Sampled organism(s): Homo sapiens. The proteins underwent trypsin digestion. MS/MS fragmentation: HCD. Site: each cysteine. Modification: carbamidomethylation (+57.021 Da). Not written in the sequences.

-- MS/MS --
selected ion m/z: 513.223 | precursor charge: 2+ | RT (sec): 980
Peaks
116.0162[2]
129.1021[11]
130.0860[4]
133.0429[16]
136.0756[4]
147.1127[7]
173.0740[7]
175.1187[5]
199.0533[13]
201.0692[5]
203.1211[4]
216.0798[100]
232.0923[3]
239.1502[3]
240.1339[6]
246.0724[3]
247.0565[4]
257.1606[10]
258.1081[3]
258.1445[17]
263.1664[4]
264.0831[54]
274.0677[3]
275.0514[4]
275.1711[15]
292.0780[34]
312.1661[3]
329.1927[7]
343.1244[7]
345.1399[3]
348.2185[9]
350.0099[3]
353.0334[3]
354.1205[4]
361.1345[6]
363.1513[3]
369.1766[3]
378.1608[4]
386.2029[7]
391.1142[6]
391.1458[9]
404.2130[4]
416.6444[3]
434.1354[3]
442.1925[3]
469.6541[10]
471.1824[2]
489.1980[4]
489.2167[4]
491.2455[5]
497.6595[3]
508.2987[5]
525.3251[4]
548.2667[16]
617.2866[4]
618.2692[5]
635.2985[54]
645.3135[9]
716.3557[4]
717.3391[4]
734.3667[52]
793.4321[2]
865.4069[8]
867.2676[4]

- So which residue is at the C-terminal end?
  Lysine (K)

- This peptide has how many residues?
  It contains 9 residues.

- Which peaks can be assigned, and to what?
  y1-18 (129.1021); y1-17 (130.0860); a1 (133.0429); y1 (147.1127); internal-SGS (232.0923); y2-18 (257.1606); internal-EQ (258.1081); y2-17 (258.1445); a2 (264.0831); b2-18 (274.0677); y2 (275.1711); b2 (292.0780); internal-SEQ (345.1399); internal-SGSE (361.1345); a3 (363.1513); y3-18 (386.2029); b3 (391.1458); y3 (404.2130); y4 (491.2455); y5 (548.2667); y6-18 (617.2866); y6-17 (618.2692); y6 (635.2985); y7-18 (716.3557); y7-17 (717.3391); y7 (734.3667); y8 (865.4069)

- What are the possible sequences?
  CMVSGSEQK
Confidence: 0.99

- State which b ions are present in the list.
  b2 and b3.

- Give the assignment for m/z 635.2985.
  m/z 635.2985: y6, the last 6 residues (SGSEQK), charge 1+.

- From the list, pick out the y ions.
  y1, y2, y3, y4, y5, y6, y7 and y8.